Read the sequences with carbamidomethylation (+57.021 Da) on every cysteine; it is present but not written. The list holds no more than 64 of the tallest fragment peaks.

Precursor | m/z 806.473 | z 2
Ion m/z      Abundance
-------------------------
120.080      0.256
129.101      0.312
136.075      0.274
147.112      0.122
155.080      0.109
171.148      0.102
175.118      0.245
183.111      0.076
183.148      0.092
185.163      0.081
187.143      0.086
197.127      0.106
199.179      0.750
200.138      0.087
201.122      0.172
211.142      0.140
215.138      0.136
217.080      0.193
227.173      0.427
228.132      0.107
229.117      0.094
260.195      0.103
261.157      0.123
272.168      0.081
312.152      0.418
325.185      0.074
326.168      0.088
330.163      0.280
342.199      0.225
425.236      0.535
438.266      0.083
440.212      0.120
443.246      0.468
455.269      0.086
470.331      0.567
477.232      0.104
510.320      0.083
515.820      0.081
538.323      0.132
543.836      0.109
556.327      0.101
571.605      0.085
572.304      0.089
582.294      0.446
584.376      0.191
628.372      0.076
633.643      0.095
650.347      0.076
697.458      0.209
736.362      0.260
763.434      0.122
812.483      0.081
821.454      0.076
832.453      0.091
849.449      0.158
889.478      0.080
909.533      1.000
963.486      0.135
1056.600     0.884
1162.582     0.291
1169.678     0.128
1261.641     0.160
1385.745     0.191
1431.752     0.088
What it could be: {"LIDTIFPDINPLLK": "99%"}
Formula: C77H126N16O21
Monoisotopic mass: 1610.9283 Da
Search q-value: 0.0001
Assignments: imm(F) at 120.08 | y1-H2O at 129.10 | y1 at 147.11 | PL-CO internal at 183.15 | TI-CO internal at 187.14 | TI-H2O internal at 197.13 | a2 at 199.18 | IN-CO internal at 200.14 | ID-CO internal at 201.12 | PL internal at 211.14 | TI internal at 215.14 | DT internal at 217.08 | b2 at 227.17 | IN internal at 228.13 | ID internal at 229.12 | y2 at 260.20 | IF internal at 261.16 | IDT-H2O internal at 312.15 | INP internal at 325.19 | PDI internal at 326.17 | IDT internal at 330.16 | b3 at 342.20 | b4-H2O at 425.24 | INPL internal at 438.27 | PDIN internal at 440.21 | b4 at 443.25 | y8++ at 455.27 | y4 at 470.33 | DTIF internal at 477.23 | b5-H2O at 538.32 | b5 at 556.33 | y5 at 584.38 | PDINPL internal at 650.35 | y6 at 697.46 | y7 at 812.48 | y8 at 909.53 | y9 at 1056.60 | y10 at 1169.68 | y12 at 1385.75

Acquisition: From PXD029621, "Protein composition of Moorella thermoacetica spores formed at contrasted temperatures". Organism of origin: Moorella thermoacetica ATCC 39073. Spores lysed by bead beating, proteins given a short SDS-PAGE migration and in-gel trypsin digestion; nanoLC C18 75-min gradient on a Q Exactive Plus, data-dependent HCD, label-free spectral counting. The sample: strain: ATCC 39073; material: spores; treatment: sporulation at 55 °C; medium: meat liver agar; extract: total spore protein extract. The protein sample was treated with trypsin for digestion. Setup: Exactive Plus, HCD.